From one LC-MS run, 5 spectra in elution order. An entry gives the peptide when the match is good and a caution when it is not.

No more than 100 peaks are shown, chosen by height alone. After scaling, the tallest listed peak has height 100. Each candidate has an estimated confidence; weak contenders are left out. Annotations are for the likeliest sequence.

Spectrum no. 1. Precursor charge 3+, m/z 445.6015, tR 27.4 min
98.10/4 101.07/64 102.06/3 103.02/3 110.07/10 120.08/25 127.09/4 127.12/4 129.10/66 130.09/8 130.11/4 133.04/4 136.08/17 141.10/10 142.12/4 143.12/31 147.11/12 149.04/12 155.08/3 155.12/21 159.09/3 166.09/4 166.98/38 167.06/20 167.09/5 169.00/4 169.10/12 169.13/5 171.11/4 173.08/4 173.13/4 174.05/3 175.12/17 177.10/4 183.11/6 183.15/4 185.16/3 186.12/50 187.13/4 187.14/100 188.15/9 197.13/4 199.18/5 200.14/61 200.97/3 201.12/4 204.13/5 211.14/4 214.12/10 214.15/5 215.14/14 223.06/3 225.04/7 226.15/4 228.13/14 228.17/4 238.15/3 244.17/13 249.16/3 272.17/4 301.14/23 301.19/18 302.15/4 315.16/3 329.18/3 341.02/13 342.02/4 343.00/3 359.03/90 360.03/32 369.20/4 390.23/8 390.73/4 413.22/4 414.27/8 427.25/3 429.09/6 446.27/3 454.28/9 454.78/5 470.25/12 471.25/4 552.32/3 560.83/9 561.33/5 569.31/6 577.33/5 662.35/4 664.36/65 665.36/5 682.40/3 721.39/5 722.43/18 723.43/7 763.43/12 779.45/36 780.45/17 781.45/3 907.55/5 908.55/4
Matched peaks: 175.12 y1 +R; 369.20 y2 +H[Carbamidomethyl]; 470.25 y3 +T; 569.31 y4 +V; 682.40 y5 +L; 779.45 y6 +P; 390.23 y6^2; 907.55 y7 +K; 454.28 y7^2; 560.83 y9^2 +NV; 215.14 b2 +TL; 329.18 b3 +N; 552.32 y9-NH3^2; 197.13 b2-H2O; 187.14 a2; 301.19 a3; 110.07 immonium H; 188.15 a2+i; 390.73 y6^2+i; 454.78 y7^2+i; 471.25 y3+i; 561.33 y9^2+i; 780.45 y6+i; 781.45 y6+2i; 908.55 y7+i
Possible sequences:
  TLNVKPLVTH[Carbamidomethyl]R: 75%
Precursor neutral mass: 1333.783 Da

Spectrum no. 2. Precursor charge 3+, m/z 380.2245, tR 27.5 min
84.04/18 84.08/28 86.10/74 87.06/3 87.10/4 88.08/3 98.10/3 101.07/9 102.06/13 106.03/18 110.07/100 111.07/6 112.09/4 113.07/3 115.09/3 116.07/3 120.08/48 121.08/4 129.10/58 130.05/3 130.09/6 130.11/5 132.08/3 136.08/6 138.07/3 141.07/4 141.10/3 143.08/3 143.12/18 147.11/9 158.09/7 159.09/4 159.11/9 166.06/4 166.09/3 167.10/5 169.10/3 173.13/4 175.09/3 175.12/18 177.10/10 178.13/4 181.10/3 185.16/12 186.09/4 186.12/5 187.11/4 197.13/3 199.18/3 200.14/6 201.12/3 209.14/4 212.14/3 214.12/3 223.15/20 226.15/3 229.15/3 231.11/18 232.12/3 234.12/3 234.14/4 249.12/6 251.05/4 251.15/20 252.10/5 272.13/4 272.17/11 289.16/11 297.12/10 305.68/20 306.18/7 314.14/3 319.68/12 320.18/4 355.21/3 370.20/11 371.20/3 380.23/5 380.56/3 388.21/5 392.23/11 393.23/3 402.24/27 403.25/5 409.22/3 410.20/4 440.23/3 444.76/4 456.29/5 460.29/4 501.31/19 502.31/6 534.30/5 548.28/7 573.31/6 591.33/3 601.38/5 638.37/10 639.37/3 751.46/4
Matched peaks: 175.12 y1 +R; 289.16 y3 +GG; 402.24 y4 +L; 501.31 y5 +V; 638.37 y6 +H; 751.46 y7 +L; 444.76 y8^2 +H; 251.15 b2 +HI; 388.21 b3 +H; 319.68 b5^2 +LH; 158.09 y1-NH3; 272.13 y3-NH3; 370.20 b3-H2O; 223.15 a2; 380.23 precursor^3; 86.10 immonium L/I; 110.07 immonium H; 112.09 immonium R-NH3; 87.10 immonium L/I+i; 111.07 immonium H+i; 320.18 b5^2+i; 371.20 b3-H2O+i; 380.56 precursor^3+i; 403.25 y4+i; 502.31 y5+i; 639.37 y6+i
Possible sequences:
  HIHLHVLGGR: 70%
  HLHIHVLGGR: 30%
Mass alone cannot separate the I and L versions.
Precursor neutral mass: 1137.652 Da

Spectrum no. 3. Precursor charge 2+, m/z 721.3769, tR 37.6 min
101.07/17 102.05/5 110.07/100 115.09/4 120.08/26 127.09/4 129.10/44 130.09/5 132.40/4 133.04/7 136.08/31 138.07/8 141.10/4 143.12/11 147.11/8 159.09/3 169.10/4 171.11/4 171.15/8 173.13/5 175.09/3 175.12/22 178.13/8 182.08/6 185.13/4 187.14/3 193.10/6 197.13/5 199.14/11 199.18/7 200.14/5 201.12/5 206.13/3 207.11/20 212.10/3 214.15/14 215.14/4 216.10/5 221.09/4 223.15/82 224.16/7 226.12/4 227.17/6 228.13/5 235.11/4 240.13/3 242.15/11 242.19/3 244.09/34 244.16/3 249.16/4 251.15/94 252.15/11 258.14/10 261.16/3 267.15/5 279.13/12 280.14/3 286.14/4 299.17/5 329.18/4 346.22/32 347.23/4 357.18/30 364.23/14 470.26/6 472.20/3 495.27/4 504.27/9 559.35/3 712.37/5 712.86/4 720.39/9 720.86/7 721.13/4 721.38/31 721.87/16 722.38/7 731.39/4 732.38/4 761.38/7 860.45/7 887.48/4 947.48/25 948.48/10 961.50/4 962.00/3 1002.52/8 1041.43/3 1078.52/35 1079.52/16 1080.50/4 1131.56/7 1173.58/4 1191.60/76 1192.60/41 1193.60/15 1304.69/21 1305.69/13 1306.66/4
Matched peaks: 175.12 y1 +R; 504.27 y4 +SLE; 761.38 y6 +QE; 860.45 y7 +V; 947.48 y8 +S; 1078.52 y9 +M; 1191.60 y10 +L; 1304.69 y11 +L; 251.15 b2 +HL; 364.23 b3 +L; 495.27 b4 +M; 1173.58 y10-H2O; 346.22 b3-H2O; 223.15 a2; 712.37 precursor-H2O^2; 712.86 precursor-NH3^2; 721.38 precursor^2; 173.13 SL-CO internal; 199.18 LL-CO internal; 200.14 VQ-CO internal; 201.12 SL internal; 227.17 LL internal; 228.13 VQ internal; 357.18 VQE internal; 101.07 immonium Q; 102.05 immonium E; 110.07 immonium H; 224.16 a2+i; 252.15 b2+i; 347.23 b3-H2O+i; 948.48 y8+i; 1079.52 y9+i; 1192.60 y10+i; 1193.60 y10+2i; 1305.69 y11+i
Possible sequences:
  HLLMSVQESLER: 99%
PTMs: none; Explained intensity: 61%; Cleavages seen: 8 of 11; Precursor neutral mass: 1440.739 Da; Termini: one end was not made by the enzyme

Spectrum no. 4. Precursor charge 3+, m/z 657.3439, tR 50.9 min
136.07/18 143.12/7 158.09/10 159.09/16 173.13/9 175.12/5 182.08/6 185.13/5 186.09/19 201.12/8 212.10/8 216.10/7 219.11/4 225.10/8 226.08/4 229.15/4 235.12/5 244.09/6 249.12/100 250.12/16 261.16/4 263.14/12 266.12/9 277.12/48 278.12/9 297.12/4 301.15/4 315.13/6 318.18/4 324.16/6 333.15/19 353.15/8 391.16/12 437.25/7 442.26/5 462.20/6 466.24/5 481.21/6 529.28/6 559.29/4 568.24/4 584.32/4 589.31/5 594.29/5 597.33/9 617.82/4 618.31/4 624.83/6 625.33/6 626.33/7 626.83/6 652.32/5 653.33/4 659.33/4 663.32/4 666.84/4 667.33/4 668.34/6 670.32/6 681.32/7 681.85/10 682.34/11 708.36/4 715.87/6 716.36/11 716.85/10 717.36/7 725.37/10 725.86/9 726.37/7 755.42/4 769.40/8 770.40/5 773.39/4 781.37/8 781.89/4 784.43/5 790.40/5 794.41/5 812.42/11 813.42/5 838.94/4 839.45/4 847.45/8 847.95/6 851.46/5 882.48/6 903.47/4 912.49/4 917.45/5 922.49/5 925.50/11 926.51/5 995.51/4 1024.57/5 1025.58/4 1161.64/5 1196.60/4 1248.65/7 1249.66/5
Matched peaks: 597.33 y5; 812.42 y7 +SQ; 925.50 y8 +I; 1024.57 y9 +V; 1161.64 y10 +H; 1248.65 y11 +S; 624.83 y11^2; 847.45 y15^2; 277.12 b2 +FE; 391.16 b3 +N; 462.20 b4 +A; 442.26 y4-H2O; 708.36 y6-NH3; 794.41 y7-H2O; 838.94 y15-NH3^2; 903.47 y16-NH3^2; 249.12 a2; 297.12 ENA-H2O internal; 315.13 ENA internal; 324.16 SHV internal; 333.15 NAF internal; 353.15 SQH internal; 437.25 LSHV internal; 466.24 ISQH internal; 481.21 SQHQ internal; 250.12 a2+i; 278.12 b2+i; 625.33 y11^2+i; 813.42 y7+i; 847.95 y15^2+i; 926.51 y8+i; 1025.58 y9+i; 1249.66 y11+i
Possible sequences:
  FENAFLSHVISQHQSLL: 99%
PTMs: none; Explained intensity: 46%; Cleavages seen: 9 of 16; Precursor neutral mass: 1969.010 Da; Termini: one end was not made by the enzyme

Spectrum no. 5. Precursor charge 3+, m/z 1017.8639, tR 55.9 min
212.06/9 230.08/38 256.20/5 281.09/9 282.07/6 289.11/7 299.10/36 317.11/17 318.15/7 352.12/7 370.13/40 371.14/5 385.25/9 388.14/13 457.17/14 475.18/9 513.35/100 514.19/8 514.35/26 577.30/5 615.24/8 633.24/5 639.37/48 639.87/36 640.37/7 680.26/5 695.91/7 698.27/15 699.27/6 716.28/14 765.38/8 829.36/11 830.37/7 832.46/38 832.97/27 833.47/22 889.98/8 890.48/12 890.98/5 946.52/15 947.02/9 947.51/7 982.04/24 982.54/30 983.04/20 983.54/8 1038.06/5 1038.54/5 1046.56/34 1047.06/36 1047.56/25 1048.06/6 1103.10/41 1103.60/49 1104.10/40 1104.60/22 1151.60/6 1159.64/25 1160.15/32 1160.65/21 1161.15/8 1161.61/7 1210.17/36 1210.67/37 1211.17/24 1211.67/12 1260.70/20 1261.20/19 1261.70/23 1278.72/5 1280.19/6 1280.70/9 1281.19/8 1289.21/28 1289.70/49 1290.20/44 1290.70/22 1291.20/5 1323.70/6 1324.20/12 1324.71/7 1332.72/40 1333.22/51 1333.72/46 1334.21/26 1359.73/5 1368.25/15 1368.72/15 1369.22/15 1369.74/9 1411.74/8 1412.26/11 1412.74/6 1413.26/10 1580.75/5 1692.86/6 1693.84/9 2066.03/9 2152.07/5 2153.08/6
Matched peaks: 385.25 y3 +PLR; 513.35 y4 +K; 639.37 y11^2; 695.91 y12^2 +L; 832.46 y14^2 +C[Carbamidomethyl]I; 889.98 y15^2 +D; 946.52 y16^2 +L; 982.04 y17^2 +A; 1046.56 y18^2 +E; 1103.10 y19^2 +L; 1159.64 y20^2 +L; 1210.17 y21^2 +T; 1260.70 y22^2 +T; 1289.21 y23^2 +G; 1332.72 y24^2 +S; 1368.25 y25^2 +A; 1411.74 y26^2 +S; 230.08 b2 +[Carbamidomethyl]-DG; 317.11 b3 +S; 388.14 b4 +A; 475.18 b5 +S; 633.24 b7 +GT; 1280.19 y23-H2O^2; 1323.70 y24-H2O^2; 1324.20 y24-NH3^2; 1359.73 y25-NH3^2; 212.06 b2-H2O; 299.10 b3-H2O; 370.13 b4-H2O; 457.17 b5-H2O; 514.19 b6-H2O; 615.24 b7-H2O; 716.28 b8-H2O; 829.36 b9-H2O; 289.11 a3; 371.14 b4-H2O+i; 514.35 y4+i; 639.87 y11^2+i; 640.37 y11^2+2i; 832.97 y14^2+i; 833.47 y14^2+2i; 890.48 y15^2+i; 890.98 y15^2+2i; 947.02 y16^2+i; 982.54 y17^2+i; 983.04 y17^2+2i; 983.54 y17^2+3i; 1047.06 y18^2+i; 1047.56 y18^2+2i; 1048.06 y18^2+3i; 1103.60 y19^2+i; 1104.10 y19^2+2i; 1104.60 y19^2+3i; 1160.15 y20^2+i; 1160.65 y20^2+2i; 1161.15 y20^2+3i; 1210.67 y21^2+i; 1211.17 y21^2+2i; 1211.67 y21^2+3i; 1261.20 y22^2+i; 1261.70 y22^2+2i; 1280.70 y23-H2O^2+i; 1281.19 y23-H2O^2+2i; 1289.70 y23^2+i; 1290.20 y23^2+2i; 1290.70 y23^2+3i; 1324.71 y24-NH3^2+i; 1333.22 y24^2+i; 1333.72 y24^2+2i; 1334.21 y24^2+3i
Possible sequences:
  [Carbamidomethyl]-DGSASGTTLLEALDC[Carbamidomethyl]ILPPTRPTDKPLR: 75%
Precursor neutral mass: 3050.570 Da

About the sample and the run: The sample: material: liver. Proteins were cut into peptides with trypsin. Fragmentation was done with HCD.